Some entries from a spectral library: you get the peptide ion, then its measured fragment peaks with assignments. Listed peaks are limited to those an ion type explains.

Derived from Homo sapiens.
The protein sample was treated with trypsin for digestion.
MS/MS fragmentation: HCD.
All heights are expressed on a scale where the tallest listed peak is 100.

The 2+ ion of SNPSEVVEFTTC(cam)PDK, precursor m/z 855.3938
(120.08,10) = imm. F
(129.10,28) = y1-H2O
(130.09,9) = y1-NH3
(133.04,8) = imm. C(cam)
(147.11,24) = y1
(157.10,28) = PS-CO internal
(167.08,31) = PS-H2O internal
(174.09,9) = a2
(185.06,15) = b2-NH3
(185.09,53) = PS internal
(199.07,8) = SE-H2O internal
(201.12,7) = EV-CO internal
(202.08,77) = b2
(213.09,9) = PD internal
(217.08,10) = SE internal
(229.12,13) = EV internal
(262.14,16) = y2
(282.11,12) = b3-NH3
(296.13,92) = PSE-H2O internal
(298.14,6) = SEV-H2O internal
(299.14,12) = b3
(314.14,95) = PSE internal
(316.15,12) = SEV internal
(341.18,11) = y3-H2O
(359.19,100) = y3
(368.16,13) = b4-H2O
(369.14,11) = b4-NH3
(373.12,6) = C(cam)PD internal
(386.17,7) = b4
(413.21,88) = PSEV internal
(497.20,31) = b5-H2O
(498.19,18) = b5-NH3
(501.22,8) = y4-H2O
(502.20,8) = y4-NH3
(512.27,25) = PSEVV internal
(515.21,13) = b5
(519.23,40) = y4
(596.27,16) = b6-H2O
(614.28,19) = b6
(620.27,31) = y5
(641.32,17) = PSEVVE internal
(696.33,6) = b7-NH3
(713.35,6) = b7
(721.32,44) = y6
(745.85,9) = y13-H2O++
(746.35,12) = y13-H2O++ 13C
(754.85,38) = y13++
(755.36,53) = y13++ 13C
(868.39,62) = y7
(979.42,9) = y8-H2O
(997.43,84) = y8
(1096.50,92) = y9
(1195.57,40) = y10
(1324.61,17) = y11
(1325.62,18) = y11 13C
(1411.65,11) = y12
(1412.65,17) = y12 13C
(1508.70,5) = y13
(1509.71,10) = y13 13C
Certainty: 0.99

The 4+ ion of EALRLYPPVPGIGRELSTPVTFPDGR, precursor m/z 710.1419
(120.08,18) = imm. F
(136.08,11) = imm. Y
(155.08,5) = PG internal
(169.13,17) = PV-CO internal
(175.12,4) = y1
(197.13,11) = PV internal
(221.13,6) = TF-CO internal
(222.61,8) = y4++
(232.14,51) = y2
(249.13,3) = TF internal
(280.17,4) = TPV-H2O internal
(294.18,5) = PPV internal
(298.18,5) = TPV internal
(347.17,3) = y3
(364.71,3) = b6-H2O++
(373.72,12) = b6++
(413.24,3) = b7-H2O++
(422.24,55) = b7++
(427.20,3) = y4-NH3
(435.73,4) = y8-H2O++
(444.22,33) = y4
(444.73,18) = y8++
(470.77,32) = b8++
(520.30,12) = b9++
(565.35,5) = b5-H2O
(591.29,19) = y5
(600.33,6) = y17+++
(692.34,49) = y6
(698.05,5) = y20+++
(718.43,3) = a6
(728.41,9) = b6-H2O
(746.42,33) = b6
(766.40,3) = y14++
(766.90,4) = y14++ 13C
(791.41,9) = y7
(851.45,7) = y16++
(888.46,16) = y8
(890.98,7) = y17-H2O++
(891.48,8) = y17-NH3++
(899.98,100) = y17++
(916.51,5) = b17-NH3++
(925.02,4) = b17++
(966.54,12) = b18-H2O++
(975.55,22) = b18++
(998.05,4) = y19++
(1011.60,19) = a9
(1039.60,39) = b9
(1073.61,3) = b20++
(1115.13,5) = b21-H2O++
(1124.13,3) = b21++
Certainty: 0.99

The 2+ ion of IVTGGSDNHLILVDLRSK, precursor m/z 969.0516
(110.07,2) = imm. H
(129.10,4) = y1-H2O
(130.09,2) = y1-NH3
(147.11,4) = y1
(185.17,17) = a2
(201.12,3) = VT internal
(213.16,13) = b2
(234.15,1) = y2
(252.11,2) = NH internal
(270.19,2) = LR internal
(303.13,1) = TGGS internal
(314.21,3) = b3
(365.19,1) = NHL internal
(390.25,6) = y3
(485.32,3) = y4-H2O
(486.31,3) = y4-NH3
(503.33,100) = y4
(597.37,3) = y10++
(618.36,30) = y5
(630.31,4) = b7
(654.40,5) = y11++
(717.43,16) = y6
(744.35,3) = b8
(746.91,2) = y13-NH3++
(755.43,3) = y13++
(783.94,5) = y14++
(803.93,2) = y15-NH3++
(812.45,11) = y15++
(830.51,41) = y7
(852.47,3) = b16++
(853.42,7) = a9
(853.97,5) = y16-H2O++
(854.46,10) = y16-NH3++
(862.97,45) = y16++
(881.41,15) = b9
(912.51,9) = y17++
(943.60,26) = y8
(960.05,23) = precursor-H2O++
(960.54,31) = precursor-NH3++
(966.51,6) = a10
(977.46,3) = b10-NH3
(994.50,21) = b10
(1056.68,17) = y9
(1089.57,2) = b11-H2O
(1090.55,3) = b11-NH3
(1107.58,24) = b11
(1193.75,7) = y10
(1220.67,12) = b12
(1307.79,9) = y11
(1319.74,11) = b13
(1417.73,3) = b14-NH3
(1434.77,21) = b14
(1509.85,1) = y13
(1724.93,5) = y16
Certainty: 0.99

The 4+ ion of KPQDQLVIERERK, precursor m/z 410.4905
(101.07,8) = imm. Q
(102.06,3) = imm. E
(112.09,3) = imm. R-NH3
(129.10,30) = y1-H2O
(130.09,12) = y1-NH3
(147.11,17) = y1
(185.17,13) = LV-CO internal
(209.13,11) = b2-NH3
(213.16,5) = LV internal
(226.12,7) = b4-H2O++
(226.16,29) = b2
(244.09,5) = QD internal
(294.68,8) = y4++
(303.22,4) = y2
(336.21,6) = b3-H2O
(337.19,4) = b3-NH3
(341.15,6) = PQD internal
(354.22,7) = b3
(359.21,7) = y5++
(406.75,4) = y6-H2O++
(407.24,8) = y6-NH3++
(415.75,78) = y6++
(456.28,6) = y7-H2O++
(456.77,10) = y7-NH3++
(465.28,100) = y7++
(521.83,31) = y8++
(577.34,11) = y9-NH3++
(579.29,8) = b5-H2O
(580.28,7) = b5-NH3
(597.30,23) = b5
(693.36,4) = b6-NH3
(700.38,5) = y5-NH3
(710.39,7) = b6
(813.46,3) = y6-NH3
Certainty: 0.99